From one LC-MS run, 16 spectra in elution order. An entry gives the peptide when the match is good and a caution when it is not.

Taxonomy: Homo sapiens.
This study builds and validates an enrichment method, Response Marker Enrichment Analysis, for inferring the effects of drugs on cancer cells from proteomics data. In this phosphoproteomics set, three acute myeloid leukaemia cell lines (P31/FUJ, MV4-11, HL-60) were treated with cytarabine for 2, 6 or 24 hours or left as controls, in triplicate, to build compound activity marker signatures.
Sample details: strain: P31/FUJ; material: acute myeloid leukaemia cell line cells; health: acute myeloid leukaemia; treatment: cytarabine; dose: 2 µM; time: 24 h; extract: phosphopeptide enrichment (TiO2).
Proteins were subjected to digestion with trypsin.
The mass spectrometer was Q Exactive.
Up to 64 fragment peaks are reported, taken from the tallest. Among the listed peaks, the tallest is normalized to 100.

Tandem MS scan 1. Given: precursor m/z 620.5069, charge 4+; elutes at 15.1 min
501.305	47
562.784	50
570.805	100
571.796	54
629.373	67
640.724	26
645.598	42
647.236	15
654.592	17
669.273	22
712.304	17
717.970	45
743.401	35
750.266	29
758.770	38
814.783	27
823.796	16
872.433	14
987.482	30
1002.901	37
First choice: T[+79.9663]KFASDDEHDEHDENGATGPVK
Estimated confidence: 0.40
Runners-up: TKFAS[+79.9663]DDEHDEHDENGATGPVK (prob. 0.20)
Too few site-determining ions to place the modification firmly.
Neutral mass: 2477.998 Da
Ions assigned, assuming the first:
501.305	47	y5
562.784	50	?
570.805	100	?
571.796	54	?
629.373	67	y7
640.724	26	?
645.598	42	?
647.236	15	?
654.592	17	?
669.273	22	?
712.304	17	?
717.970	45	?
743.401	35	y8
750.266	29	?
758.770	38	?
814.783	27	?
823.796	16	?
872.433	14	y9
987.482	30	y10
1002.901	37	y19-H2O(2+)

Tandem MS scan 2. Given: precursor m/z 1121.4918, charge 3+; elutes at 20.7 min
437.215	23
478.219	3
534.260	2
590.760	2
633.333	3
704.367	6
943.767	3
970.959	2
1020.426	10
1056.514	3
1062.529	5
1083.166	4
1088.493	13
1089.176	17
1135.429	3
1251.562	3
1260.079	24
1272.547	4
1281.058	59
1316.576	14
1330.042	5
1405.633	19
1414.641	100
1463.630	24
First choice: VAHEPVAPPEDKESESEAKVDGETAS[+79.9663]DSESR
Estimated confidence: 0.20
Runners-up: VAHEPVAPPEDKESESEAKVDGET[+79.9663]ASDSESR (prob. 0.15); VAHEPVAPPEDKESES[+79.9663]EAKVDGETASDSESR (prob. 0.05); VAHEPVAPPEDKES[+79.9663]ESEAKVDGETASDSESR (prob. 0.05)
Too few site-determining ions to place the modification firmly.
Neutral mass: 3361.454 Da
Ions assigned, assuming the first:
437.215	23	b4
478.219	3	y4
534.260	2	b5
590.760	2	?
633.333	3	b6
704.367	6	b7
943.767	3	?
970.959	2	?
1020.426	10	y10-H3PO4
1056.514	3	b20-H2O(2+)
1062.529	5	?
1083.166	4	?
1088.493	13	?
1089.176	17	?
1135.429	3	y11-H3PO4
1251.562	3	?
1260.079	24	?
1272.547	4	?
1281.058	59	y24-H3PO4(2+)
1316.576	14	y25-H3PO4(2+)
1330.042	5	y24(2+)
1405.633	19	?
1414.641	100	y27-H3PO4(2+)
1463.630	24	y27(2+)

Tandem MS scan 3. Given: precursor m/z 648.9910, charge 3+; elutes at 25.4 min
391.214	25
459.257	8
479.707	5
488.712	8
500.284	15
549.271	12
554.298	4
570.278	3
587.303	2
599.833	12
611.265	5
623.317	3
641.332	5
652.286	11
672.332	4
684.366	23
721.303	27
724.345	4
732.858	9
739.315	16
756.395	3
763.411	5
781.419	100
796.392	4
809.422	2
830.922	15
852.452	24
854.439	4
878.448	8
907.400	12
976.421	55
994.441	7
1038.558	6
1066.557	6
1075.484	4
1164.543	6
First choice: RSS[+79.9663]LQSPASVAPPQGPGTK
Estimated confidence: 0.50
Runners-up: RS[+79.9663]SLQSPASVAPPQGPGTK (prob. 0.45)
Too few site-determining ions to place the modification firmly.
Neutral mass: 1943.951 Da
Ions assigned, assuming the first:
391.214	25	y8(2+)
459.257	8	y5
479.707	5	?
488.712	8	b9-H2O(2+)
500.284	15	?
549.271	12	?
554.298	4	b5-H3PO4
570.278	3	?
587.303	2	?
599.833	12	?
611.265	5	?
623.317	3	?
641.332	5	b6-H3PO4
652.286	11	b5
672.332	4	?
684.366	23	y7
721.303	27	b6-H2O
724.345	4	?
732.858	9	?
739.315	16	b6
756.395	3	?
763.411	5	y8-H2O
781.419	100	y8
796.392	4	?
809.422	2	b8-H3PO4
830.922	15	?
852.452	24	y9
854.439	4	?
878.448	8	?
907.400	12	b8
976.421	55	b9-H2O
994.441	7	b9
1038.558	6	y11
1066.557	6	b11-H3PO4
1075.484	4	b10-H2O
1164.543	6	b11

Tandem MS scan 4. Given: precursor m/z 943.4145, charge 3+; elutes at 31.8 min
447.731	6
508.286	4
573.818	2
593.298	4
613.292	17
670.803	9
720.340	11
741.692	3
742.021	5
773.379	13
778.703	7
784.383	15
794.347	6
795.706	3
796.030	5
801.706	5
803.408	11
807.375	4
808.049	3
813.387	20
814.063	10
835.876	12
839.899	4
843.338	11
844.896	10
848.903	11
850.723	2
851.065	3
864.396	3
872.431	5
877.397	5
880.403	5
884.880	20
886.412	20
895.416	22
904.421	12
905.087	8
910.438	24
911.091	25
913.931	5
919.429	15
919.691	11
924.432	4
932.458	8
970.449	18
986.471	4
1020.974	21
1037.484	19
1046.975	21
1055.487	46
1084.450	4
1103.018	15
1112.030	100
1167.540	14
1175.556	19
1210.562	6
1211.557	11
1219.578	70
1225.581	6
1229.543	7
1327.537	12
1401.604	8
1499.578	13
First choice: YESQLS[+79.9663]TNEEKVDTDDRTEGYLR
Estimated confidence: 0.95
Mods: phosphorylation on S6 | Cleavages seen: 9 of 22 | Neutral mass: 2827.222 Da
Ions assigned:
447.731	6	?
508.286	4	y4
573.818	2	?
593.298	4	?
613.292	17	y10(2+)
670.803	9	y11(2+)
720.340	11	y12(2+)
741.692	3	?
742.021	5	?
773.379	13	?
778.703	7	?
784.383	15	y13(2+)
794.347	6	?
795.706	3	?
796.030	5	?
801.706	5	?
803.408	11	?
807.375	4	?
808.049	3	?
813.387	20	?
814.063	10	?
835.876	12	?
839.899	4	y14-H2O(2+)
843.338	11	?
844.896	10	?
848.903	11	y14(2+)
850.723	2	?
851.065	3	?
864.396	3	?
872.431	5	?
877.397	5	?
880.403	5	?
884.880	20	?
886.412	20	?
895.416	22	?
904.421	12	y15-H2O(2+)
905.087	8	?
910.438	24	?
911.091	25	?
913.931	5	?
919.429	15	?
919.691	11	?
924.432	4	?
932.458	8	?
970.449	18	y16(2+)
986.471	4	?
1020.974	21	y17(2+)
1037.484	19	?
1046.975	21	?
1055.487	46	y18-H3PO4(2+)
1084.450	4	?
1103.018	15	?
1112.030	100	y19-H3PO4(2+)
1167.540	14	?
1175.556	19	?
1210.562	6	?
1211.557	11	?
1219.578	70	y21-H3PO4(2+)
1225.581	6	y10
1229.543	7	?
1327.537	12	b22(2+)
1401.604	8	?
1499.578	13	?

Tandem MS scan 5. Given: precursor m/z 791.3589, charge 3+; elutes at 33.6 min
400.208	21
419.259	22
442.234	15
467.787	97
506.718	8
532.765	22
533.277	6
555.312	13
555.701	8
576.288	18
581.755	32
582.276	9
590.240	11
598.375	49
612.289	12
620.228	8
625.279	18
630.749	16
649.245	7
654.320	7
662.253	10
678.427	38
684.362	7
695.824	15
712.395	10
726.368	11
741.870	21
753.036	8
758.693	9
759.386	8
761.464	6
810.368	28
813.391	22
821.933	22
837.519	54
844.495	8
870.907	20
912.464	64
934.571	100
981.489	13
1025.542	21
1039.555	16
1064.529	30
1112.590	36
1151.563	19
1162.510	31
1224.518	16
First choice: SPEKIEEVLSPEGS[+79.9663]PSKS[+79.9663]PSK
Estimated confidence: 0.60
Runners-up: SPEKIEEVLSPEGS[+79.9663]PS[+79.9663]KSPSK (prob. 0.10); SPEKIEEVLSPEGS[+79.9663]PSKSPS[+79.9663]K (prob. 0.10)
Too few site-determining ions to place the modification firmly.
Neutral mass: 2371.055 Da
Ions assigned, assuming the first:
400.208	21	?
419.259	22	?
442.234	15	b4
467.787	97	?
506.718	8	?
532.765	22	?
533.277	6	?
555.312	13	b5
555.701	8	?
576.288	18	?
581.755	32	y11-H3PO4(2+)
582.276	9	?
590.240	11	?
598.375	49	?
612.289	12	?
620.228	8	?
625.279	18	y12-H3PO4(2+)
630.749	16	y11(2+)
649.245	7	?
654.320	7	?
662.253	10	?
678.427	38	?
684.362	7	b6
695.824	15	?
712.395	10	y7-H3PO4
726.368	11	internal PEKIEE
741.870	21	?
753.036	8	?
758.693	9	precursor-H3PO4(3+)
759.386	8	?
761.464	6	?
810.368	28	y7
813.391	22	b7
821.933	22	?
837.519	54	?
844.495	8	?
870.907	20	?
912.464	64	b8
934.571	100	?
981.489	13	?
1025.542	21	b9
1039.555	16	?
1064.529	30	?
1112.590	36	b10
1151.563	19	?
1162.510	31	y11-H3PO4
1224.518	16	?

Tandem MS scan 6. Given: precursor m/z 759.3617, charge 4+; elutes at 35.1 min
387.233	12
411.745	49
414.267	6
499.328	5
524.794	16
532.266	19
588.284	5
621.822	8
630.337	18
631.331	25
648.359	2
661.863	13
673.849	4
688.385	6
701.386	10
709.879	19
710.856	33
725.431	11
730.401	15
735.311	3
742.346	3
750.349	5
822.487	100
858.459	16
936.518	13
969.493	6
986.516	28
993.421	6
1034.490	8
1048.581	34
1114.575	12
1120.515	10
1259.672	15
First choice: AS[+79.9663]LGTGTAS[+79.9663]PRTSLEVSPNPEPPEKPVR
Estimated confidence: 0.10
Runners-up: ASLGTGTAS[+79.9663]PRTSLEVS[+79.9663]PNPEPPEKPVR (prob. 0.05); ASLGTGTAS[+79.9663]PRTS[+79.9663]LEVSPNPEPPEKPVR (prob. 0.05); ASLGT[+79.9663]GTAS[+79.9663]PRTSLEVSPNPEPPEKPVR (prob. 0.05)
Too few site-determining ions to place the modification firmly.
Neutral mass: 3033.418 Da
Ions assigned, assuming the first:
387.233	12	?
411.745	49	y7(2+)
414.267	6	?
499.328	5	y4
524.794	16	y9(2+)
532.266	19	?
588.284	5	?
621.822	8	y11-NH3(2+)
630.337	18	y11(2+)
631.331	25	?
648.359	2	?
661.863	13	?
673.849	4	y12(2+)
688.385	6	?
701.386	10	?
709.879	19	?
710.856	33	?
725.431	11	y6
730.401	15	?
735.311	3	?
742.346	3	?
750.349	5	?
822.487	100	y7
858.459	16	?
936.518	13	?
969.493	6	?
986.516	28	?
993.421	6	?
1034.490	8	?
1048.581	34	y9
1114.575	12	?
1120.515	10	?
1259.672	15	y11

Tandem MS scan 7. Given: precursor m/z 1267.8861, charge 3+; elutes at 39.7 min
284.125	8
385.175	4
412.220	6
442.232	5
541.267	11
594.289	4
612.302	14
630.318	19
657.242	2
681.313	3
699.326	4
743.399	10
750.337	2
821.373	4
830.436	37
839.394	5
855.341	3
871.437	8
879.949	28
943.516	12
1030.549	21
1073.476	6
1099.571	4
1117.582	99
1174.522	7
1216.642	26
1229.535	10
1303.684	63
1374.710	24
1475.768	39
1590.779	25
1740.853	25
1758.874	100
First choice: SPVQEASSATDTDTNS[+79.9663]QEDPADTASVSSLSLSTGHTK
Estimated confidence: 0.50
Runners-up: SPVQEASSATDTDT[+79.9663]NSQEDPADTASVSSLSLSTGHTK (prob. 0.30); SPVQEASSATDT[+79.9663]DTNSQEDPADTASVSSLSLSTGHTK (prob. 0.10)
Too few site-determining ions to place the modification firmly.
Neutral mass: 3800.636 Da
Ions assigned, assuming the first:
284.125	8	internal DPA
385.175	4	?
412.220	6	b4
442.232	5	y4
541.267	11	b5
594.289	4	b6-H2O
612.302	14	b6
630.318	19	y6
657.242	2	?
681.313	3	b7-H2O
699.326	4	b7
743.399	10	y7
750.337	2	?
821.373	4	?
830.436	37	y8
839.394	5	b9-H2O
855.341	3	?
871.437	8	y18-NH3(2+)
879.949	28	y18(2+)
943.516	12	y9
1030.549	21	y10
1073.476	6	b11
1099.571	4	y11-H2O
1117.582	99	y11
1174.522	7	b12
1216.642	26	y12
1229.535	10	?
1303.684	63	y13
1374.710	24	y14
1475.768	39	y15
1590.779	25	y16
1740.853	25	y18-H2O
1758.874	100	y18

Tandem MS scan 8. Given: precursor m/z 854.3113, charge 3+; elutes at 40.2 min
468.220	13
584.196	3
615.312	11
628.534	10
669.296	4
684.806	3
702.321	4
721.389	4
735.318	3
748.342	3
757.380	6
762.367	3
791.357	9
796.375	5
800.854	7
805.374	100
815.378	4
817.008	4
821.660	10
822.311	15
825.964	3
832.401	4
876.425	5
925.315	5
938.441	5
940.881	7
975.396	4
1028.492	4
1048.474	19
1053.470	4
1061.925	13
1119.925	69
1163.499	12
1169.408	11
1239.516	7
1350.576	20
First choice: SHDEDS[+79.9663]ERC[+57.0215]SDDGDNFFSFSK
Estimated confidence: 0.50
Runners-up: SHDEDSERC[+57.0215]S[+79.9663]DDGDNFFSFSK (prob. 0.35)
Too few site-determining ions to place the modification firmly.
Neutral mass: 2559.912 Da
Ions assigned, assuming the first:
468.220	13	?
584.196	3	b5
615.312	11	y5
628.534	10	?
669.296	4	?
684.806	3	?
702.321	4	?
721.389	4	?
735.318	3	?
748.342	3	?
757.380	6	?
762.367	3	?
791.357	9	?
796.375	5	?
800.854	7	?
805.374	100	?
815.378	4	?
817.008	4	?
821.660	10	precursor-H3PO4(3+)
822.311	15	?
825.964	3	?
832.401	4	?
876.425	5	y7
925.315	5	?
938.441	5	?
940.881	7	?
975.396	4	?
1028.492	4	?
1048.474	19	y9
1053.470	4	?
1061.925	13	?
1119.925	69	y19-H3PO4(2+)
1163.499	12	y10
1169.408	11	?
1239.516	7	?
1350.576	20	?

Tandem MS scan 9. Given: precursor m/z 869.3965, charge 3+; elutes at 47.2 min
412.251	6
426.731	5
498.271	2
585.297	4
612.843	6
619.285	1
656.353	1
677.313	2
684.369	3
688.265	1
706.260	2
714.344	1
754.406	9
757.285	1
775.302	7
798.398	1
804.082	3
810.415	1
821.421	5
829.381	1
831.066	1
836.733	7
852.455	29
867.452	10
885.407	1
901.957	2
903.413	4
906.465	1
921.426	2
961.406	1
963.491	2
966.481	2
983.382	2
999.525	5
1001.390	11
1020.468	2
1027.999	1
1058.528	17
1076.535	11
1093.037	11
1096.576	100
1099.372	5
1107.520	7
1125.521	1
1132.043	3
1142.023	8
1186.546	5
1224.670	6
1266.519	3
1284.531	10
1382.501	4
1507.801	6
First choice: KPS[+79.9663]PSES[+79.9663]PEPWKPFPAVSPEPR
Estimated confidence: 0.98
Mods: phosphorylation on S3 and phosphorylation on S7 | Cleavages seen: 10 of 21 | Neutral mass: 2605.168 Da
Ions assigned:
412.251	6	?
426.731	5	y8(2+)
498.271	2	y4
585.297	4	y5
612.843	6	y11(2+)
619.285	1	?
656.353	1	internal PWKPF
677.313	2	?
684.369	3	y6
688.265	1	b6-H2O
706.260	2	?
714.344	1	?
754.406	9	y13(2+)
757.285	1	?
775.302	7	b7-H3PO4
798.398	1	?
804.082	3	?
810.415	1	y14-NH3(2+)
821.421	5	?
829.381	1	?
831.066	1	?
836.733	7	precursor-H3PO4(3+)
852.455	29	y8
867.452	10	y15(2+)
885.407	1	?
901.957	2	y16-H3PO4(2+)
903.413	4	?
906.465	1	?
921.426	2	?
961.406	1	?
963.491	2	?
966.481	2	y17-H3PO4(2+)
983.382	2	?
999.525	5	y9
1001.390	11	b9-H3PO4
1020.468	2	?
1027.999	1	?
1058.528	17	y19-H3PO4(2+)
1076.535	11	?
1093.037	11	?
1096.576	100	y10
1099.372	5	b9
1107.520	7	y19(2+)
1125.521	1	?
1132.043	3	?
1142.023	8	y20-H3PO4(2+)
1186.546	5	?
1224.670	6	y11
1266.519	3	?
1284.531	10	b11-H3PO4
1382.501	4	b11
1507.801	6	y13

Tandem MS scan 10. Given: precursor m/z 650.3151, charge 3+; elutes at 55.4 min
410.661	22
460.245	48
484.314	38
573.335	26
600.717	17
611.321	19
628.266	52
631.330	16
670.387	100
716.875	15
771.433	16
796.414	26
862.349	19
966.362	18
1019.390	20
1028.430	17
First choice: FRPFTFSQS[+79.9663]TPIGLDR
Estimated confidence: 0.55
Runners-up: FRPFTFS[+79.9663]QSTPIGLDR (prob. 0.25); FRPFTFSQST[+79.9663]PIGLDR (prob. 0.05)
Too few site-determining ions to place the modification firmly.
Neutral mass: 1947.923 Da
Ions assigned, assuming the first:
410.661	22	?
460.245	48	?
484.314	38	?
573.335	26	y5
600.717	17	?
611.321	19	?
628.266	52	?
631.330	16	b5-H2O
670.387	100	y6
716.875	15	?
771.433	16	y7
796.414	26	b6
862.349	19	?
966.362	18	?
1019.390	20	?
1028.430	17	?

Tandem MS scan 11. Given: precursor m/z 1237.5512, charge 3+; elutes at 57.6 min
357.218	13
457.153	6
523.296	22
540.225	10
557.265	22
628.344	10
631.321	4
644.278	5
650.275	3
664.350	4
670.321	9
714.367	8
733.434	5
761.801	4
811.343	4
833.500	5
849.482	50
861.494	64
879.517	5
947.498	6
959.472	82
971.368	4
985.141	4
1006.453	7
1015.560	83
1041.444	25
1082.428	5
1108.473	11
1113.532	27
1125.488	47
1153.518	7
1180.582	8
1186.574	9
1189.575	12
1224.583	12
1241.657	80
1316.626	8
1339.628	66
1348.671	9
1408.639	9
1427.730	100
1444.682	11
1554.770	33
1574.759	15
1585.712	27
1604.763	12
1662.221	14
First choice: SRIPS[+79.9663]PLQPEMQGTPDDEPSEPEPS[+79.9663]PSTLIYR
Estimated confidence: 0.80
Runners-up: S[+79.9663]RIPSPLQPEMQGTPDDEPSEPEPS[+79.9663]PSTLIYR (prob. 0.10)
Too few site-determining ions to place the modification firmly.
Neutral mass: 3709.632 Da
Ions assigned, assuming the first:
357.218	13	b3
457.153	6	internal PDDE
523.296	22	b5-H3PO4
540.225	10	internal PSEPE
557.265	22	y9(2+)
628.344	10	?
631.321	4	?
644.278	5	?
650.275	3	?
664.350	4	?
670.321	9	y11(2+)
714.367	8	?
733.434	5	b7-H3PO4
761.801	4	?
811.343	4	?
833.500	5	?
849.482	50	y7
861.494	64	b8-H3PO4
879.517	5	?
947.498	6	?
959.472	82	b8
971.368	4	?
985.141	4	?
1006.453	7	?
1015.560	83	y9-H3PO4
1041.444	25	?
1082.428	5	?
1108.473	11	?
1113.532	27	y9
1125.488	47	y20-NH3(2+)
1153.518	7	?
1180.582	8	?
1186.574	9	?
1189.575	12	?
1224.583	12	y10-H2O
1241.657	80	y11-H3PO4
1316.626	8	b11
1339.628	66	y11
1348.671	9	?
1408.639	9	?
1427.730	100	?
1444.682	11	b12
1554.770	33	y14-H3PO4
1574.759	15	?
1585.712	27	b14-NH3
1604.763	12	?
1662.221	14	?

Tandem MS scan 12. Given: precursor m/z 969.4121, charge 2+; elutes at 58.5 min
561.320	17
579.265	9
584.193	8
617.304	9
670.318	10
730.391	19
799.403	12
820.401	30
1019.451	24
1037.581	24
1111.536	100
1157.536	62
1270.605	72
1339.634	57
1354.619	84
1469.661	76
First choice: TS[+79.9663]SLDNEGPHPDLLSFE
Estimated confidence: 0.60
Runners-up: TSS[+79.9663]LDNEGPHPDLLSFE (prob. 0.20); T[+79.9663]SSLDNEGPHPDLLSFE (prob. 0.05)
Too few site-determining ions to place the modification firmly.
Neutral mass: 1936.810 Da
Ions assigned, assuming the first:
561.320	17	?
579.265	9	?
584.193	8	b5
617.304	9	?
670.318	10	?
730.391	19	?
799.403	12	?
820.401	30	y7
1019.451	24	?
1037.581	24	?
1111.536	100	y10
1157.536	62	?
1270.605	72	?
1339.634	57	?
1354.619	84	y12
1469.661	76	?

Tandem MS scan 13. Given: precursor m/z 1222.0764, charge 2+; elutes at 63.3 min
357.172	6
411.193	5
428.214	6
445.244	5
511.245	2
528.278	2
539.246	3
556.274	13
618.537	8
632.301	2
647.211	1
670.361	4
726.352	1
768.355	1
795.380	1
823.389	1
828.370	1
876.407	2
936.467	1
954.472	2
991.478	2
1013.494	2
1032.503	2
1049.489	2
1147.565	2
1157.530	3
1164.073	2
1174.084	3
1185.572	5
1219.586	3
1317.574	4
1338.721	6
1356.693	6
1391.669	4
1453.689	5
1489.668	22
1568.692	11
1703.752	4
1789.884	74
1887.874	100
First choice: LNEAQPSTIATSMRDS[+79.9663]LIDSLT
Estimated confidence: 0.40
Runners-up: LNEAQPSTIATSMRDSLIDSLT[+79.9663] (prob. 0.35); LNEAQPSTIATS[+79.9663]MRDSLIDSLT (prob. 0.10); LNEAQPSTIATSMRDSLIDS[+79.9663]LT (prob. 0.05)
Too few site-determining ions to place the modification firmly.
Neutral mass: 2442.138 Da
Ions assigned, assuming the first:
357.172	6	b3
411.193	5	b4-NH3
428.214	6	b4
445.244	5	?
511.245	2	?
528.278	2	a5
539.246	3	b5-NH3
556.274	13	b5
618.537	8	?
632.301	2	?
647.211	1	?
670.361	4	?
726.352	1	?
768.355	1	?
795.380	1	?
823.389	1	b8-H2O
828.370	1	y7
876.407	2	?
936.467	1	b9-H2O
954.472	2	b9
991.478	2	?
1013.494	2	b19-H3PO4(2+)
1032.503	2	?
1049.489	2	?
1147.565	2	?
1157.530	3	?
1164.073	2	?
1174.084	3	?
1185.572	5	?
1219.586	3	y11-H3PO4
1317.574	4	y11
1338.721	6	?
1356.693	6	?
1391.669	4	y13-H3PO4
1453.689	5	?
1489.668	22	y13
1568.692	11	?
1703.752	4	?
1789.884	74	y17-H3PO4
1887.874	100	y17

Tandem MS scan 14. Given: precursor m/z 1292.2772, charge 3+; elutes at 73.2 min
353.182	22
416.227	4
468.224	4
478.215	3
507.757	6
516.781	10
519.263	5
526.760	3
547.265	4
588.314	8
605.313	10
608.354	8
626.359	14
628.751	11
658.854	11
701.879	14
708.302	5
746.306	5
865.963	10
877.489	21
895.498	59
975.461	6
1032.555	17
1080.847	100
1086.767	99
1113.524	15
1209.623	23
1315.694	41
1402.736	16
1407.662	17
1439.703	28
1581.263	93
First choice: [-17.0265]-QIQPS[+79.9663]PPWSYDQSYQYLGSIASPSVHPATPISPGR
Estimated confidence: 0.85
Mods: cyclisation to pyroglutamate on the N-terminus and phosphorylation on S5 | Cleavages seen: 10 of 34 | Neutral mass: 3873.810 Da
Ions assigned:
353.182	22	b3
416.227	4	y4
468.224	4	internal PPWS
478.215	3	?
507.757	6	?
516.781	10	y10(2+)
519.263	5	b5-H3PO4
526.760	3	?
547.265	4	?
588.314	8	?
605.313	10	?
608.354	8	y6-H2O
626.359	14	y6
628.751	11	?
658.854	11	?
701.879	14	y14(2+)
708.302	5	?
746.306	5	?
865.963	10	y18(2+)
877.489	21	y9-H2O
895.498	59	y9
975.461	6	?
1032.555	17	y10
1080.847	100	?
1086.767	99	?
1113.524	15	?
1209.623	23	?
1315.694	41	y13
1402.736	16	y14
1407.662	17	?
1439.703	28	y27(2+)
1581.263	93	y29(2+)

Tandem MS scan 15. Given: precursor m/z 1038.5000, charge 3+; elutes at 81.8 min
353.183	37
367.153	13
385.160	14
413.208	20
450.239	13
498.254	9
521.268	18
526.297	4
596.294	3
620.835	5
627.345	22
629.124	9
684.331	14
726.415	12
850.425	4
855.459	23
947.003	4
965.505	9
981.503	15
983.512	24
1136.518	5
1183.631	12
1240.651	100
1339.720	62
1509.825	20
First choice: [-17.0265]-QLQPASELWSS[+79.9663]DGAAGLVGSLQEVTIHEK
Estimated confidence: 0.60
Runners-up: [-17.0265]-QLQPASELWS[+79.9663]SDGAAGLVGSLQEVTIHEK (prob. 0.30); [-17.0265]-QLQPAS[+79.9663]ELWSSDGAAGLVGSLQEVTIHEK (prob. 0.05)
Too few site-determining ions to place the modification firmly.
Neutral mass: 3112.478 Da
Ions assigned, assuming the first:
353.183	37	b3
367.153	13	?
385.160	14	?
413.208	20	y3
450.239	13	b4
498.254	9	internal PASEL
521.268	18	b5
526.297	4	y4
596.294	3	?
620.835	5	y11(2+)
627.345	22	y5
629.124	9	?
684.331	14	internal PASELW
726.415	12	y6
850.425	4	b8
855.459	23	y7
947.003	4	y19-H3PO4(2+)
965.505	9	y8-H2O
981.503	15	?
983.512	24	y8
1136.518	5	?
1183.631	12	y10
1240.651	100	y11
1339.720	62	y12
1509.825	20	y14

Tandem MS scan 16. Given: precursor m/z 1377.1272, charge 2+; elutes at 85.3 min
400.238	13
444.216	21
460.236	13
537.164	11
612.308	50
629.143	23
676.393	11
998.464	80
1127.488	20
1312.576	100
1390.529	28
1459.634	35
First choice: QISIS[+79.9663]EPQAFLFGQEPSSDPDGAPR
Estimated confidence: 0.60
Runners-up: QIS[+79.9663]ISEPQAFLFGQEPSSDPDGAPR (prob. 0.30)
Too few site-determining ions to place the modification firmly.
Neutral mass: 2752.240 Da
Ions assigned, assuming the first:
400.238	13	y4
444.216	21	?
460.236	13	?
537.164	11	?
612.308	50	y6
629.143	23	?
676.393	11	?
998.464	80	y10
1127.488	20	y11
1312.576	100	y13
1390.529	28	?
1459.634	35	y14